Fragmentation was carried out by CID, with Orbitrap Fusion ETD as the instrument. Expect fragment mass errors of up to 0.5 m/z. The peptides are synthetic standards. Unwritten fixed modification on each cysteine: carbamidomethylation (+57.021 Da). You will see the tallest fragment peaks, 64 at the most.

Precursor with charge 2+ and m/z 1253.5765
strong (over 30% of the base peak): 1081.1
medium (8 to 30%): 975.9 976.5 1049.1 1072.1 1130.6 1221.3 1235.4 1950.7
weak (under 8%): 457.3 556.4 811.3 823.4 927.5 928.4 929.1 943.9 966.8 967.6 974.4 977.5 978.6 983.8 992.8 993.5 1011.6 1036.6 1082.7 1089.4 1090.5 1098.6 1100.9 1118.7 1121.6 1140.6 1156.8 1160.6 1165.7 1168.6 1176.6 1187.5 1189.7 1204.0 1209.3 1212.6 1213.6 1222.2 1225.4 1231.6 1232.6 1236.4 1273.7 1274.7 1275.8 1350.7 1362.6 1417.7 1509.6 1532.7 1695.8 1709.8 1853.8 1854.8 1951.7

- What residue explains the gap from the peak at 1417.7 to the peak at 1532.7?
  They sit 115.0 apart, and that matches aspartate (D) (residue mass 115.0).

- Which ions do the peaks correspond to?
  811.3 y7+; 974.4 y8+ +Y; 1089.4 y9+ +D; 1362.6 y11+ +LC; 1509.6 y12+ +M(+15.99); 1709.8 y14+ +TV; 1853.8 y16+ +GS; 1950.7 y17+ +P; 975.9 y17++; 1081.1 y19++ +PL; 1130.6 y20++ +V; 1204.0 y21++ +F; 556.4 b5+; 1417.7 b13+; 1532.7 b14+ +D; 1695.8 b15+ +Y; 1231.6 y10-H2O+; 1072.1 y19-H2O++; 1090.5 y9+ isotope; 1232.6 y10-H2O+ isotope; 1854.8 y16+ isotope; 1951.7 y17+ isotope

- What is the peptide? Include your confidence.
  VFVPLPGSTVM(+15.99)LCDYKFDDESA
Confidence: 0.99
Other contenders: n/a

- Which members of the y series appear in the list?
  y7, y8, y9, y11, y12, y14, y16, y17, y19, y20 and y21.